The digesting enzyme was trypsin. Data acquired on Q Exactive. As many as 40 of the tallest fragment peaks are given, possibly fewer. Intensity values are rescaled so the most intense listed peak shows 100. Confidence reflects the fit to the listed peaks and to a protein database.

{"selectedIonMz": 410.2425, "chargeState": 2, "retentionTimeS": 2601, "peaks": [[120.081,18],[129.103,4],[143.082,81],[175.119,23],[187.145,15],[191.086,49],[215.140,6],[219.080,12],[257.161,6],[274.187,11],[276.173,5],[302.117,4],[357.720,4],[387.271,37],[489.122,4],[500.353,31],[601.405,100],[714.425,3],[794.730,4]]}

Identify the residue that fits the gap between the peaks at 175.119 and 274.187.
Gap 99.068: valine (V), residue mass 99.068.

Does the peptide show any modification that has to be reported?
None.

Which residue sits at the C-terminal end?
R, that is, arginine.

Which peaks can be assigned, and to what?
175.119 [y1], 187.145 [internal TL-CO], 191.086 [a2], 215.140 [internal TL], 219.080 [b2], 257.161 [y2-NH3], 274.187 [y2], 302.117 [b3-H2O], 357.720 [y6-H2O++], 387.271 [y3], 500.353 [y4], 601.405 [y5], 714.425 [y6-H2O]

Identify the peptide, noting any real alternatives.
SMTLLVR [high]

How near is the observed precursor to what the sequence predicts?
m/z (calc) = 410.2415; error = +2.5 ppm.

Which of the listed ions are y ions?
y1, y2, y3, y4 and y5.